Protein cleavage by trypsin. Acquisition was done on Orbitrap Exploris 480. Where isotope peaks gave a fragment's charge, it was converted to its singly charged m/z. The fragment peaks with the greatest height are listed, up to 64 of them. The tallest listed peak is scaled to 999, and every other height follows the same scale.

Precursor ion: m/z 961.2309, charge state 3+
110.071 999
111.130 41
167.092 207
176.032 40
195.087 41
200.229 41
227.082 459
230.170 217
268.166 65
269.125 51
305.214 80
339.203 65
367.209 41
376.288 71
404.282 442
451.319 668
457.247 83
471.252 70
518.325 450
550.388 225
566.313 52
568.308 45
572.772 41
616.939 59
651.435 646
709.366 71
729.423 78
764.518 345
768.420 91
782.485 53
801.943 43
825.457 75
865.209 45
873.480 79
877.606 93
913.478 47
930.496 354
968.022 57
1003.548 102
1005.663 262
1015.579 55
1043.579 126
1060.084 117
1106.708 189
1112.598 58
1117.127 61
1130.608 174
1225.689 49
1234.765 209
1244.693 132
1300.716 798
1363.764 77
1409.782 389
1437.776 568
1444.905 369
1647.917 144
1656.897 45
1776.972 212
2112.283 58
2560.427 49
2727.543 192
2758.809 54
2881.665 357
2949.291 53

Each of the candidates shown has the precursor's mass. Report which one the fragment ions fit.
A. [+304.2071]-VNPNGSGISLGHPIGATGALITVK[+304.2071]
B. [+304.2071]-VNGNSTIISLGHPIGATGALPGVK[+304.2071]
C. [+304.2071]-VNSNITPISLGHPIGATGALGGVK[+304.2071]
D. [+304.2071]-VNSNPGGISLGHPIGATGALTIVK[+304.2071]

Best fit: A
Matched b and y ions per candidate: 19 for A, 4 for B, 4 for C and 17 for D.

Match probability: 99%
Identified fragments: y1 = 451.319; y2 = 550.388; y3 = 651.435; y4 = 764.518; y5 = 877.606; y7 = 1005.663; y8 = 1106.708; y10 = 1234.765; y12 = 1444.905; b1 = 404.282; b2 = 518.325; b4 = 729.423; b6 = 873.480; b7 = 930.496; b8 = 1043.579; b9 = 1130.608; b11 = 1300.716; b12 = 1437.776; b14 = 1647.917; y13-H2O^2 = 782.485; b9-H2O = 1112.598; b10-H2O = 1225.689; a1 = 376.288; a8 = 1015.579; a12 = 1409.782; precursor = 2881.665; GH-CO internal = 167.092; GH internal = 195.087; PIG internal = 268.166; PNG internal = 269.125; PIGA internal = 339.203; immonium H = 110.071; tag ion = 305.214